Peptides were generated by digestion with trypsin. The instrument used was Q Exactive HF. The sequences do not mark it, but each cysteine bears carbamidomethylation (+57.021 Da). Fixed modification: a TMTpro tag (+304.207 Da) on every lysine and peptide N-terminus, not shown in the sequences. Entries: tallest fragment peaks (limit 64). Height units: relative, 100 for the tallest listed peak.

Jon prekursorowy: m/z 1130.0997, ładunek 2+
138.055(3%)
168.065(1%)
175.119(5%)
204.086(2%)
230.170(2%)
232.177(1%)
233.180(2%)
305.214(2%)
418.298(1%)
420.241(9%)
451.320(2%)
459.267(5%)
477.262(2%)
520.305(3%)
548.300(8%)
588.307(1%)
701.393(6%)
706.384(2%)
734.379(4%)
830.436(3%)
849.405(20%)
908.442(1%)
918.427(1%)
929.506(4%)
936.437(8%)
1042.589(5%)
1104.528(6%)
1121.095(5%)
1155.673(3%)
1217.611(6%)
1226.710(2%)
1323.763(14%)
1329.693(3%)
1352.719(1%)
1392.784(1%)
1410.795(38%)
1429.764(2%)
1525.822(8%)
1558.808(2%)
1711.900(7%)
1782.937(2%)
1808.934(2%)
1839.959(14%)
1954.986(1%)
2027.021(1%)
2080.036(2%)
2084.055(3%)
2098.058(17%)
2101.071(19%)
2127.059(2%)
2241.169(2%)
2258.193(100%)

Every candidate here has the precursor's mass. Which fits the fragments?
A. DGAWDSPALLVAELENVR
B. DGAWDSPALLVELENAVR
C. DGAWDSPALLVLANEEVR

B, namely DGAWDSPALLVELENAVR. Count the b and y ions that match: 21 for A, 25 for B and 21 for C.

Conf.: near certain, 99%
Peak identities: 175.119 y1, 459.267 y4, 588.307 y5, 701.393 y6, 830.436 y7, 929.506 y8, 1042.589 y9, 1155.673 y10, 1226.710 y11, 1323.763 y12, 1410.795 y13, 1525.822 y14, 1711.900 y15, 1782.937 y16, 1839.959 y17, 420.241 b1, 477.262 b2, 548.300 b3, 734.379 b4, 849.405 b5, 936.437 b6, 1104.528 b8, 1217.611 b9, 1429.764 b11, 1558.808 b12, 1392.784 y13-H2O, 918.427 b6-H2O, 520.305 a3, 706.384 a4, 908.442 a6, 1121.095 parent-H2O 2+, 305.214 intact tag